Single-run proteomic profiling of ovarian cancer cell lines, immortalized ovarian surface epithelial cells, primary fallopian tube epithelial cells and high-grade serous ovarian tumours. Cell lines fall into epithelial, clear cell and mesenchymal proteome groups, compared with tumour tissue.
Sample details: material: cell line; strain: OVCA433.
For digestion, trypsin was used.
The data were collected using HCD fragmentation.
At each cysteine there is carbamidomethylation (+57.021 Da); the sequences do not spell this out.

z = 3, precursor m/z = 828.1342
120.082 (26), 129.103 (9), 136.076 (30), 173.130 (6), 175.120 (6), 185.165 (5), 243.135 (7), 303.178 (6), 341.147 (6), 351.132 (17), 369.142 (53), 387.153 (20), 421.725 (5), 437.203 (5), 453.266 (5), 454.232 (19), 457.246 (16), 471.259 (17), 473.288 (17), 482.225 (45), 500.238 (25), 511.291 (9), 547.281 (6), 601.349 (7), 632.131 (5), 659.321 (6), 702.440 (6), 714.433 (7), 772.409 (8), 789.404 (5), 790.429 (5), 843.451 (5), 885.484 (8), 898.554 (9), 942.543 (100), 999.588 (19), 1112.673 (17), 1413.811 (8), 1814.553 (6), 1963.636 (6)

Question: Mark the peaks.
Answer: y1 +R = 175.120; y3 +AG = 303.178; y5 +GL = 473.288; y6 +Q = 601.349; y7 +L = 714.433; y9 +AL = 898.554; y10 +T = 999.588; y11 +L = 1112.673; y14 +GMI = 1413.811; y18++ = 942.543; b4 = 387.153; b5 +L = 500.238; b4-H2O = 369.142; b5-H2O = 482.225; internal VPPY = 457.246; internal PPYL = 471.259; internal PPYLGM = 659.321; imm(Y) = 136.076

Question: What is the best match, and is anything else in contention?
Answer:
- [-17.0265]-QTSSLVPPYLGMILTALLQGLAGR [very high]

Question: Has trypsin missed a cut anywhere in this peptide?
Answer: Zero missed sites.

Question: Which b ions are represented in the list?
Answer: b4 and b5.